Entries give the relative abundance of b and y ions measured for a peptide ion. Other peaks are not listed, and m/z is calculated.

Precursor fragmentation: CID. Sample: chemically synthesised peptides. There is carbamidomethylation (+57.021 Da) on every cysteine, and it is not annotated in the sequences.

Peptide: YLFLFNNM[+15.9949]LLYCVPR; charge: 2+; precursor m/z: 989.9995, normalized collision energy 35
371.24 / 7 = y3
424.22 / 10 = b3
531.27 / 100 = y4
534.27 / 7 = y8^2+
537.31 / 3 = b4
591.29 / 1 = y9^2+
648.32 / 3 = y10^2+
684.38 / 8 = b5
694.33 / 63 = y5
778.39 / 13 = y12^2+
807.42 / 27 = y6
851.93 / 14 = y13^2+
920.50 / 28 = y7
1059.50 / 4 = b8
1067.54 / 9 = y8
1172.58 / 16 = b9
1181.58 / 7 = y9
1285.66 / 13 = b10
1295.62 / 25 = y10
1442.69 / 24 = y11
1448.73 / 12 = b11
1555.78 / 3 = y12
1608.76 / 6 = b12
1702.84 / 4 = y13
1707.83 / 15 = b13
1804.88 / 2 = b14

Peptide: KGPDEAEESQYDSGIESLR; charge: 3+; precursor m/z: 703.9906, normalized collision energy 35
264.13 / 1 = b5^2+
288.20 / 8 = y2
299.65 / 1 = b6^2+
309.18 / 1 = y5^2+
337.70 / 1 = y6^2+
364.17 / 1 = b7^2+
375.24 / 35 = y3
398.20 / 3 = b4
428.69 / 4 = b8^2+
438.72 / 3 = y8^2+
472.20 / 12 = b9^2+
504.28 / 91 = y4
520.26 / 21 = y9^2+
527.25 / 36 = b5
536.23 / 50 = b10^2+
584.29 / 8 = y10^2+
598.28 / 5 = b6
617.36 / 87 = y5
617.76 / 87 = b11^2+
627.80 / 15 = y11^2+
674.38 / 55 = y6
675.28 / 100 = b12^2+
692.32 / 59 = y12^2+
718.79 / 47 = b13^2+
727.33 / 15 = b7
747.30 / 31 = b14^2+
756.84 / 2 = y13^2+
761.42 / 50 = y7
803.85 / 98 = b15^2+
856.37 / 22 = b8
868.37 / 82 = b16^2+
876.44 / 78 = y8
911.88 / 21 = b17^2+
914.40 / 1 = y16^2+
943.40 / 11 = b9
962.92 / 1 = y17^2+
968.43 / 20 = b18^2+
991.43 / 1 = y18^2+
1039.51 / 54 = y9
1071.46 / 34 = b10
1167.56 / 2 = y10
1234.52 / 6 = b11
1254.60 / 2 = y11
1349.55 / 2 = b12
1493.60 / 1 = b14

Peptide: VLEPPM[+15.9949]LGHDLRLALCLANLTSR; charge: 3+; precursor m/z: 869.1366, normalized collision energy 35
262.15 / 1 = y2
342.20 / 4 = b3
363.20 / 1 = y3
439.26 / 1 = b4
476.28 / 1 = y4
524.28 / 13 = y9^2+
536.31 / 1 = b5
553.27 / 1 = b10^2+
559.80 / 1 = y10^2+
590.33 / 4 = y5
616.34 / 1 = y11^2+
661.36 / 5 = y6
683.34 / 6 = b6
687.86 / 3 = b12^2+
694.40 / 5 = y12^2+
744.41 / 2 = b13^2+
750.94 / 76 = y13^2+
774.45 / 4 = y7
779.92 / 29 = b14^2+
796.43 / 5 = b7
808.45 / 5 = y14^2+
836.47 / 24 = b15^2+
905.49 / 14 = y16^2+
916.48 / 3 = b16^2+
934.48 / 8 = y8
962.03 / 9 = y17^2+
973.02 / 3 = b17^2+
990.51 / 4 = b9
1008.54 / 5 = b18^2+
1035.55 / 3 = y18^2+
1047.56 / 6 = y9
1065.56 / 3 = b19^2+
1084.08 / 15 = y19^2+
1105.53 / 13 = b10
1118.60 / 2 = y10
1132.60 / 100 = y20^2+
1172.63 / 7 = b21^2+
1197.12 / 26 = y21^2+
1216.15 / 2 = b22^2+
1218.62 / 1 = b11
1231.68 / 1 = y11
1253.67 / 2 = y22^2+
1374.72 / 1 = b12
1387.78 / 1 = y12
1500.87 / 1 = y13
1671.93 / 1 = b15

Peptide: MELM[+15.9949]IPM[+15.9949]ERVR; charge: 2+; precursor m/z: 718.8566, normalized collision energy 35
261.09 / 14 = b2
274.19 / 7 = y2
374.17 / 11 = b3
402.21 / 4 = y6^2+
430.29 / 17 = y3
521.21 / 14 = b4
532.27 / 11 = y8^2+
559.33 / 12 = y4
582.27 / 13 = b9^2+
588.82 / 100 = y9^2+
631.80 / 22 = b10^2+
634.29 / 25 = b5
653.34 / 14 = y10^2+
706.37 / 19 = y5
731.35 / 5 = b6
803.42 / 13 = y6
878.38 / 4 = b7
916.50 / 8 = y7
1007.42 / 4 = b8
1063.54 / 4 = y8
1163.53 / 7 = b9
1176.62 / 7 = y9
1262.59 / 12 = b10

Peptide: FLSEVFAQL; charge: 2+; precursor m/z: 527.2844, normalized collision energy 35
260.16 / 14 = y2
261.16 / 8 = b2
331.20 / 60 = y3
348.19 / 2 = b3
477.23 / 20 = b4
478.27 / 100 = y4
576.30 / 75 = b5
577.33 / 49 = y5
706.38 / 4 = y6
723.37 / 63 = b6
793.41 / 11 = y7
794.41 / 25 = b7
906.49 / 6 = y8
922.47 / 39 = b8

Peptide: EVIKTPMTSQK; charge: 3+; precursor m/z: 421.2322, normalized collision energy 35
138.09 / 1 = y2^2+
147.11 / 8 = y1
229.12 / 2 = b2
232.13 / 14 = y4^2+
275.17 / 2 = y2
286.18 / 4 = b5^2+
342.20 / 3 = b3
346.18 / 17 = y6^2+
362.20 / 15 = y3
396.70 / 22 = y7^2+
450.75 / 1 = b8^2+
460.75 / 100 = y8^2+
463.25 / 68 = y4
470.30 / 2 = b4
494.26 / 2 = b9^2+
517.29 / 32 = y9^2+
558.29 / 9 = b10^2+
566.82 / 18 = y10^2+
571.34 / 1 = b5
594.29 / 9 = y5
668.40 / 1 = b6
691.34 / 5 = y6
792.39 / 1 = y7
799.44 / 1 = b7
987.52 / 1 = b9